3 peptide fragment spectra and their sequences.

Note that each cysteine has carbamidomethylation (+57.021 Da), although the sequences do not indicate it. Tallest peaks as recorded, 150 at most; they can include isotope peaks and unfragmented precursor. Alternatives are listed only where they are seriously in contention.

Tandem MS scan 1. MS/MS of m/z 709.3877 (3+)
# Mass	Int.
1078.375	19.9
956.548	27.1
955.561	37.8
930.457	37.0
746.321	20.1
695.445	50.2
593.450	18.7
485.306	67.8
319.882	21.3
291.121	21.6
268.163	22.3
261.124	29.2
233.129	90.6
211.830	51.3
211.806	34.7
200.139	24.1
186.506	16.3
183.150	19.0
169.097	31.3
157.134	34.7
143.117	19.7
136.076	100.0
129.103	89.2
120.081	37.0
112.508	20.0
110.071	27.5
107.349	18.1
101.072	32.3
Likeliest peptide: AKGDGSETIALQPYPLPAVAK, probability 90%
Assignments: 101.072 imm Q | 120.081 b3-H2O++ | 129.103 y1-H2O | 136.076 imm Y | 200.139 b2 | 268.163 internal-PAV | 485.306 y5 | 695.445 y7 | 746.321 b8 | 930.457 b10 | 955.561 y9

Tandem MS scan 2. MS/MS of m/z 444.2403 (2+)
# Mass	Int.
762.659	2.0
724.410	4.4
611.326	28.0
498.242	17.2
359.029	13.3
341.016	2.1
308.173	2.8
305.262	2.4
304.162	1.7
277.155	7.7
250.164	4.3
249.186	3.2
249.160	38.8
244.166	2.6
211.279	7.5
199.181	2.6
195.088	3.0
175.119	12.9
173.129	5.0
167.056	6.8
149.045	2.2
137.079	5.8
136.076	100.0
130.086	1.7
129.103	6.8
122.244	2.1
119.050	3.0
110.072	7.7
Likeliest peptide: YLLGHER, probability 99%
Assignments: 110.072 imm H | 136.076 imm Y | 137.079 imm Y iso1 | 175.119 y1 | 195.088 internal-GH | 249.160 a2 | 250.164 a2 iso1 | 277.155 b2 | 304.162 y2 | 308.173 internal-LGH | 498.242 y4 | 611.326 y5 | 724.410 y6

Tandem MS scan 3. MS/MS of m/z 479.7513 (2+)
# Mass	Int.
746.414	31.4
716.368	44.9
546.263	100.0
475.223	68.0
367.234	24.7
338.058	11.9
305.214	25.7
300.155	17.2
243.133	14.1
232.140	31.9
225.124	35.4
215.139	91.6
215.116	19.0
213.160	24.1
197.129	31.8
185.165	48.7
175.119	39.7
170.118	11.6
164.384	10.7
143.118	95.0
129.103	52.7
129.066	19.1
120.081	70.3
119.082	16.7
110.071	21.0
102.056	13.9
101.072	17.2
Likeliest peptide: ELGIAGGEGR, probability 99%
Assignments: 101.072 internal-AG-CO | 102.056 a1 | 129.066 internal-AG | 175.119 y1 | 215.116 y2-NH3 | 215.139 a2 | 225.124 b2-H2O | 232.140 y2 | 243.133 b2 | 300.155 b3 | 475.223 y5 | 546.263 y6 | 716.368 y8

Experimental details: Sampled organism(s): Cupriavidus necator H16. Promoter pull-down assays with crude protein extracts of a Ralstonia eutropha (Cupriavidus necator) H16-derived PHA copolymer-producing strain were used to find putative transcriptional regulators of the phasin gene phaP1 and the depolymerase genes phaZ3 and phaZ5. Extracts came from the growth phase (24 h, basal PHA) and the PHA-accumulation phase (72 h) on canola oil. Protein cleavage by trypsin. What were the spectra measured on? Q Exactive HF. Peaks come from MaxQuant's processed lists, in which most multiply charged fragments are given as 1+.